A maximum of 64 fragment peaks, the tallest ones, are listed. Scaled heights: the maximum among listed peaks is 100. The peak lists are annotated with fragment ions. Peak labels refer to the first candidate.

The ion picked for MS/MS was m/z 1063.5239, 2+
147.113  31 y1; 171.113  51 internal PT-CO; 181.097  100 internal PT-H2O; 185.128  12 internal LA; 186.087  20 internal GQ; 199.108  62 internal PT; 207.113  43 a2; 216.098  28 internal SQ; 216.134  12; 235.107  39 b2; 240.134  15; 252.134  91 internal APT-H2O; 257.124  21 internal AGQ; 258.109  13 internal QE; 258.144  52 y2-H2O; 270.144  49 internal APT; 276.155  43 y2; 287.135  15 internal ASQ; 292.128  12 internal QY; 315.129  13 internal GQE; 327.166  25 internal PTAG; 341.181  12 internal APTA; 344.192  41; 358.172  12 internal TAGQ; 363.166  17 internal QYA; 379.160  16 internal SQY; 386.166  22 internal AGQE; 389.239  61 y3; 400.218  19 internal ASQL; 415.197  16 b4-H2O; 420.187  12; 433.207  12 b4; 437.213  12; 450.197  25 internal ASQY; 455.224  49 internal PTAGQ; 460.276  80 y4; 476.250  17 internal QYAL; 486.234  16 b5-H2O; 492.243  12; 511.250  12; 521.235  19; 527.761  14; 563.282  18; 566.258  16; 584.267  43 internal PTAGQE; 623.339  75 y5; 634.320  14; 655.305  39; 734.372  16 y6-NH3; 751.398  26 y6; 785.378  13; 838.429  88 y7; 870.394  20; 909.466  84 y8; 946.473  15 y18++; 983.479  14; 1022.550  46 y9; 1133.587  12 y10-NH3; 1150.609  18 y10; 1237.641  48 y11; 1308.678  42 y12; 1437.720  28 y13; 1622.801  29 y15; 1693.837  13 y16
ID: YAPTAGQEASQLASQYALEK, 99%
PTMs: none | Calculated mass: 2125.0328 Da | Intensity explained: 86% | Protein: Pyruvate dehydrogenase E1 component subunit alpha (pdhA, P60089) | Stretches of unproven order: Y1-A2, P3-T4, G6-Q7

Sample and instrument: The specimen is from Staphylococcus aureus. Cells were lysed with lysostaphin and deoxycholate, reduced with TCEP, alkylated with chloroacetamide, precipitated with chloroform-methanol, digested with trypsin and desalted on C18. Analysis was by nanoLC reversed-phase C18 on a Q Exactive HF-X with nano-ESI. Sample details: strain: SA191REV (sequence type 239); material: cells; medium: LB. Proteins were cut into peptides with trypsin.